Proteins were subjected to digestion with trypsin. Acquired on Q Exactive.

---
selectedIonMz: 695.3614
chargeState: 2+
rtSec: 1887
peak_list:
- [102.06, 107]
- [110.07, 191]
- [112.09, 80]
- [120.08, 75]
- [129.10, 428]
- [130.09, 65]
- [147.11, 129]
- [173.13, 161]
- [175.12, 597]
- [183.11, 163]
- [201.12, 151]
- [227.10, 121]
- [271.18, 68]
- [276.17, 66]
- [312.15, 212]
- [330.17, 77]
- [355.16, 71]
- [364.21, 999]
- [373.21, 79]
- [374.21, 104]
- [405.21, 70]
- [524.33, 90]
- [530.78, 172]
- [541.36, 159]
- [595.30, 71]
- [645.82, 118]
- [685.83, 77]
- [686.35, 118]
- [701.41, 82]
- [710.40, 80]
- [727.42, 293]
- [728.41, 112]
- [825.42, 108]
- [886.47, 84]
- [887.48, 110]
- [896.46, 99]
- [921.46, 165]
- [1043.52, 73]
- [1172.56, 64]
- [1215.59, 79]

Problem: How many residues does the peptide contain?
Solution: 12 residues.

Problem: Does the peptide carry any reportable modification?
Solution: No reportable modification.

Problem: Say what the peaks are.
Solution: 175.12 [y1 +R], 541.36 [y4 +PLR], 727.42 [y6 +GE], 364.21 [y6++], 530.78 [y9++ +FAD], 595.30 [y10++ +E], 645.82 [y11++ +T], 201.12 [b2 +VT], 330.17 [b3 +E], 1215.59 [b11], 524.33 [y4-NH3], 710.40 [y6-NH3], 825.42 [y7-NH3], 896.46 [y8-NH3], 1043.52 [y9-NH3], 1172.56 [y10-NH3], 183.11 [b2-H2O], 312.15 [b3-H2O], 173.13 [a2], 686.35 [p-H2O++], 227.10 [int. EP], 102.06 [Imm-E], 112.09 [Imm-R-NH3], 120.08 [Imm-F]

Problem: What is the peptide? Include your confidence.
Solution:
1. VTEFADGEPLRR, 0.99

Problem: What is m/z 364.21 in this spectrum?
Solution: The annotation at m/z 364.21 is y6++, which stands for the last 6 residues (GEPLRR), charge 2+.

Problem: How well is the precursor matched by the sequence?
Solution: With a calculated m/z of 695.3597, the error comes to +2.5 ppm.

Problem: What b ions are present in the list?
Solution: b2, b3 and b11.

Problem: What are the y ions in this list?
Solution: y1, y4, y6, y9, y10 and y11.